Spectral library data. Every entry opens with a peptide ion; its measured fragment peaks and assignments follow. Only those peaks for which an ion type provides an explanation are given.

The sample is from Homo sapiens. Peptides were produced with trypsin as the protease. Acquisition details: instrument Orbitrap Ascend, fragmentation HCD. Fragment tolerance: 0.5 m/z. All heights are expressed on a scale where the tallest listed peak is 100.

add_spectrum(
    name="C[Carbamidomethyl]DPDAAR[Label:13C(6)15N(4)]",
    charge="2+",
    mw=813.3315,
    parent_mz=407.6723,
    ms2=[
    (133.00,13,"a1"),
    (167.09,17,"y1-H2O"),
    (185.11,50,"y1"),
    (248.11,10,"a2"),
    (256.14,14,"y2"),
    (276.15,12,"b2"),
    (309.15,12,"y3-H2O"),
    (327.17,51,"y3"),
    (355.08,22,"b3-H2O"),
    (442.23,39,"y4"),
    (539.36,100,"y5"),
    (654.36,19,"y6")
]
)
Conf.: 99%

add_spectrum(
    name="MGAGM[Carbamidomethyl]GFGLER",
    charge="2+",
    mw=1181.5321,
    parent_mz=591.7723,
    ms2=[
    (171.13,6,"b2-H2O"),
    (175.04,11,"y1"),
    (189.05,13,"b2"),
    (241.98,10,"b3-H2O"),
    (260.05,8,"b3"),
    (456.32,5,"y4-H2O"),
    (582.61,12,"prec-H2O++"),
    (604.31,6,"y5-NH3"),
    (621.42,10,"y5"),
    (678.34,100,"y6"),
    (679.28,13,"y6 isotope"),
    (866.43,6,"y7")
]
)
Conf.: 85%

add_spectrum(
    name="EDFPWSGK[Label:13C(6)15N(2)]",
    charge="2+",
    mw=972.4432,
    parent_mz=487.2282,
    ms2=[
    (120.07,87,"imm(F)"),
    (137.09,19,"y1-H2O"),
    (155.09,18,"y1"),
    (158.98,17,"imm(W)"),
    (212.01,12,"y2"),
    (227.01,18,"b2-H2O"),
    (245.06,15,"b2"),
    (291.64,53,"y5++"),
    (299.18,42,"y3"),
    (365.15,11,"y6++"),
    (468.24,7,"y4-NH3"),
    (471.23,7,"b4-H2O"),
    (582.34,85,"y5"),
    (583.32,12,"y5 isotope"),
    (711.29,6,"y6-H2O"),
    (729.40,100,"y6"),
    (730.58,5,"y6 isotope"),
    (826.45,7,"y7-H2O"),
    (844.44,6,"y7")
]
)
Conf.: 99%

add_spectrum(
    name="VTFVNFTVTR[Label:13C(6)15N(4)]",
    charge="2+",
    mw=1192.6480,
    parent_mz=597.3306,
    ms2=[
    (120.26,15,"imm(F)"),
    (167.09,4,"y1-H2O"),
    (173.15,17,"a2"),
    (183.08,11,"b2-H2O"),
    (185.11,13,"y1"),
    (201.07,12,"b2"),
    (286.10,6,"y2"),
    (330.12,25,"b3-H2O"),
    (348.18,6,"b3"),
    (385.28,6,"y3"),
    (419.20,5,"a4"),
    (486.29,20,"y4"),
    (633.41,22,"y5"),
    (729.44,5,"y6-H2O"),
    (730.42,5,"y6-NH3"),
    (747.42,100,"y6"),
    (748.41,7,"y6 isotope"),
    (846.50,54,"y7"),
    (847.37,5,"y7 isotope"),
    (993.57,66,"y8"),
    (994.47,4,"y8 isotope"),
    (1009.62,5,"b9"),
    (1094.61,21,"y9")
]
)
Conf.: 99%

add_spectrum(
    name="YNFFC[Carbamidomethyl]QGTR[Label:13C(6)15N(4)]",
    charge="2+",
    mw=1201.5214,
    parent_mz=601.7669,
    ms2=[
    (185.11,34,"y1"),
    (260.09,24,"b2-H2O"),
    (261.00,29,"b2-NH3"),
    (278.18,41,"b2"),
    (343.16,16,"y3"),
    (397.23,22,"a3"),
    (471.22,16,"y4"),
    (631.32,70,"y5"),
    (761.37,12,"y6-NH3"),
    (778.46,69,"y6"),
    (925.50,100,"y7"),
    (1039.49,31,"y8")
]
)
Conf.: 99%

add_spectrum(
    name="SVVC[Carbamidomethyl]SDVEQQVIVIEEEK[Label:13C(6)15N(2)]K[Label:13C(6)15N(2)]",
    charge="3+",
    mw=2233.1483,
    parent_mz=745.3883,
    ms2=[
    (155.13,12,"y1"),
    (159.08,100,"a2"),
    (187.09,54,"b2"),
    (286.16,11,"b3"),
    (418.21,11,"a4"),
    (533.27,9,"b5"),
    (549.27,13,"y4"),
    (630.27,11,"b6-H2O"),
    (678.37,30,"y5"),
    (739.74,9,"prec-H2O+++"),
    (791.51,50,"y6"),
    (792.40,10,"y6 isotope"),
    (794.02,15,"y13++"),
    (851.46,12,"y14++"),
    (890.54,63,"y7"),
    (895.11,30,"y15++"),
    (975.18,59,"y16++"),
    (1003.65,60,"y8"),
    (1004.66,17,"y8 isotope"),
    (1024.60,27,"y17++"),
    (1102.68,37,"y9"),
    (1230.80,26,"y10"),
    (1358.74,21,"y11"),
    (1487.79,20,"y12")
]
)
Conf.: 99%